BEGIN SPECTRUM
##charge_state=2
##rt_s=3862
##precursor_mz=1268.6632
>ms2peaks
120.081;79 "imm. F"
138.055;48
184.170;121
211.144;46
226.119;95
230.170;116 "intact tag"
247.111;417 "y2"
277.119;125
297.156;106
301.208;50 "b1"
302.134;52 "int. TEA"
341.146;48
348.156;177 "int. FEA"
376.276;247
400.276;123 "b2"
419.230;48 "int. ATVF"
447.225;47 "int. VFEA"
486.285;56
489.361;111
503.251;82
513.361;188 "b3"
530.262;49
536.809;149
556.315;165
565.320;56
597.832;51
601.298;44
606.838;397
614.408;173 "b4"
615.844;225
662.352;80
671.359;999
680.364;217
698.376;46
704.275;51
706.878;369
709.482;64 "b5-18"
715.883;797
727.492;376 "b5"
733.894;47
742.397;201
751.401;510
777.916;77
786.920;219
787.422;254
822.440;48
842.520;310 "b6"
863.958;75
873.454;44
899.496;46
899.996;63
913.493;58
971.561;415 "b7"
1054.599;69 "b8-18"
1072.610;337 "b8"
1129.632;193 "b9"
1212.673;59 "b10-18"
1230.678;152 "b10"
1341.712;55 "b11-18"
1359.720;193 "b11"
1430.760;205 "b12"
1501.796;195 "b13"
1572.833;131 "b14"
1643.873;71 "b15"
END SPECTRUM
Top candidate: [+229.1629]-AVLTIDETGTEAAAATVFEAVPM
Probability: 99%
Could also be: n/a
Monoisotopic mass: 2535.2981 Da
Mass error: +5.4 ppm
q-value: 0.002
Protein: Alpha-1-antitrypsin 1-2 (Serpina1b, P22599)

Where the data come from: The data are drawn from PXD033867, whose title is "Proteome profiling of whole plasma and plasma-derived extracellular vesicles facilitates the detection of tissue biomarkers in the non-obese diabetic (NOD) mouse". Origin (species): Mus musculus. Conditions of this sample: strain: NOD; fraction: HiRIEF fraction 01. The proteins had been digested by trypsin. Setup: Q Exactive HF, HCD.